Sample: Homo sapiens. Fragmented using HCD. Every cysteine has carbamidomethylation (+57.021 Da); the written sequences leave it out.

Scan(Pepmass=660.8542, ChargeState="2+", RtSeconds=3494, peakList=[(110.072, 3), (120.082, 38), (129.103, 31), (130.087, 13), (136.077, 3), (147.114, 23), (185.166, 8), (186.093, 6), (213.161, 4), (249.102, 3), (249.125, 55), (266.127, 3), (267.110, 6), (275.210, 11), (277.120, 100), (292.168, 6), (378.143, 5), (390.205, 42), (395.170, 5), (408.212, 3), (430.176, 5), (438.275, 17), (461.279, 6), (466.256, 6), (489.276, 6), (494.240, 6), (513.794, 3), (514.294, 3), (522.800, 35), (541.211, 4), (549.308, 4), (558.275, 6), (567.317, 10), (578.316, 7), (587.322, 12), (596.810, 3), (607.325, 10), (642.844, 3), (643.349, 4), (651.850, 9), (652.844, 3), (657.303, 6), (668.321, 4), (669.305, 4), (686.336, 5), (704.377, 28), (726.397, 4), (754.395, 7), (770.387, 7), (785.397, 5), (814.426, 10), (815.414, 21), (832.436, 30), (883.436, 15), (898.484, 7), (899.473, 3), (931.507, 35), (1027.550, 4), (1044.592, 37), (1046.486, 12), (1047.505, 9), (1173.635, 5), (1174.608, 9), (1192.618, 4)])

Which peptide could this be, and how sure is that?
FELVQHEYKK
P(correct): 0.99

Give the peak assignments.
147.114: y1
275.210: y2
438.275: y3
567.317: y4
704.377: y5
832.436: y6
931.507: y7
466.256: y7^2
1044.592: y8
522.800: y8^2
1173.635: y9
587.322: y9^2
277.120: b2
390.205: b3
489.276: b4
754.395: b6
883.436: b7
1174.608: b9
129.103: y1-H2O
130.087: y1-NH3
549.308: y4-H2O
814.426: y6-H2O
815.414: y6-NH3
408.212: y6-NH3^2
513.794: y8-H2O^2
578.316: y9-H2O^2
249.125: a2
461.279: a4
726.397: a6
651.850: prec-H2O^2
185.166: internal LV-CO
213.161: internal LV
249.102: internal HE-H2O
266.127: internal QH
267.110: internal HE
292.168: internal YK
395.170: internal QHE
430.176: internal HEY
494.240: internal VQHE
558.275: internal HEYK
110.072: imm(H)
120.082: imm(F)
136.077: imm(Y)
514.294: y8-H2O^2 iso1

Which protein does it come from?
Tumor necrosis factor alpha-induced protein 3 (TNFAIP3, P21580), residues 346 to 355.

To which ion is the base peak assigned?
You are looking at b2 at m/z 277.120, which corresponds to the first 2 residues (FE), charge 1+.

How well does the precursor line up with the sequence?
The computed m/z is 660.8510; the error is therefore +4.9 ppm.